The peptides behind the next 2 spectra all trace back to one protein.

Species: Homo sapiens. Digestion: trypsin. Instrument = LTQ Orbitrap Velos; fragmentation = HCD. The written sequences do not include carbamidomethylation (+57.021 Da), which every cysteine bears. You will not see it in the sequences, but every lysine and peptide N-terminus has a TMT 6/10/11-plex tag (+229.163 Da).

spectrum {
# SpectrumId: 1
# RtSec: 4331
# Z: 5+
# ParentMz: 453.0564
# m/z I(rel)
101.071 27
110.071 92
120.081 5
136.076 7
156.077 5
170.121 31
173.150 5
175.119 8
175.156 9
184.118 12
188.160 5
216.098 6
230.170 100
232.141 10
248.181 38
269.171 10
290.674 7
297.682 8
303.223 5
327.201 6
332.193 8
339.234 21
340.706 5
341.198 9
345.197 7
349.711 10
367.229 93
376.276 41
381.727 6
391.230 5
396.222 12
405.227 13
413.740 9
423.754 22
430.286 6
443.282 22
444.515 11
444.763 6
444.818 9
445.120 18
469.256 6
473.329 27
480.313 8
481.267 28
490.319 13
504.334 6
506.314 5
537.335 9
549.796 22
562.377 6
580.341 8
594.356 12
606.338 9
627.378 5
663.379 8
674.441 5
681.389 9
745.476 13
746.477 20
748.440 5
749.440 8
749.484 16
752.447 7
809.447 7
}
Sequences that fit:
1) HLGGSQQLLHN[Deamidated]KQEGR, 95%
Assigned peaks: {"175.119": "y1", "232.141": "y2", "423.754": "y5++", "481.267": "y6++", "549.796": "y7++", "606.338": "y8++", "367.229": "b1", "184.118": "b1++", "480.313": "b2", "537.335": "b3", "269.171": "b3++", "594.356": "b4", "297.682": "b4++", "681.389": "b5", "341.198": "b5++", "809.447": "b6", "405.227": "b6++", "469.256": "b7++", "663.379": "b5-H2O", "332.193": "b5-H2O++", "396.222": "b6-H2O++", "339.234": "a1", "216.098": "internal SQ", "101.071": "Q immonium", "110.071": "H immonium", "230.170": "whole tag"}

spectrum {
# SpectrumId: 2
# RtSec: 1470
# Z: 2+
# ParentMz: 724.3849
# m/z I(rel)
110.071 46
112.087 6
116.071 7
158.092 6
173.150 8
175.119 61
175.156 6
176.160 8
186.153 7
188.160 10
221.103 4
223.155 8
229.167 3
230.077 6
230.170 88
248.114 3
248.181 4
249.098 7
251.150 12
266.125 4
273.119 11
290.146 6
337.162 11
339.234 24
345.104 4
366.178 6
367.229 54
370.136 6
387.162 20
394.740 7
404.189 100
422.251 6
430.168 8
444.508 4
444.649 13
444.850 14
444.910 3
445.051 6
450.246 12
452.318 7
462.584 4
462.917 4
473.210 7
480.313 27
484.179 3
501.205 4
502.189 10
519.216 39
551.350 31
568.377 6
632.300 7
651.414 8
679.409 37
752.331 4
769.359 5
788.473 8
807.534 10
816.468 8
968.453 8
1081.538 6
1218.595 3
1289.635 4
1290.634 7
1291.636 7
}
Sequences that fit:
1) HLAQHLN[Deamidated]NDR, 99%
Assigned peaks: {"175.119": "y1", "290.146": "y2", "404.189": "y3", "519.216": "y4", "632.300": "y5", "769.359": "y6", "968.453": "y8", "1081.538": "y9", "367.229": "b1", "480.313": "b2", "551.350": "b3", "679.409": "b4", "816.468": "b5", "158.092": "y1-NH3", "273.119": "y2-NH3", "387.162": "y3-NH3", "501.205": "y4-H2O", "502.189": "y4-NH3", "752.331": "y6-NH3", "339.234": "a1", "452.318": "a2", "651.414": "a4", "788.473": "a5", "223.155": "internal HL-CO", "230.077": "internal N[Deamidated]N", "251.150": "internal HL", "266.125": "internal QH", "337.162": "internal AQH", "345.104": "internal N[Deamidated]ND", "366.178": "internal HLN[Deamidated]", "450.246": "internal LAQH", "110.071": "H immonium", "112.087": "R-NH3 immonium", "230.170": "whole tag"}

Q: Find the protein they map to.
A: Semenogelin-1 (SEMG1, P04279).

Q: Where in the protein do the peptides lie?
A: HLGGSQQLLHNKQEGR (99-114), HLAQHLNNDR (448-457).

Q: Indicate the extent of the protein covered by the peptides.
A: Coverage: 26 of 462 residues, 6%.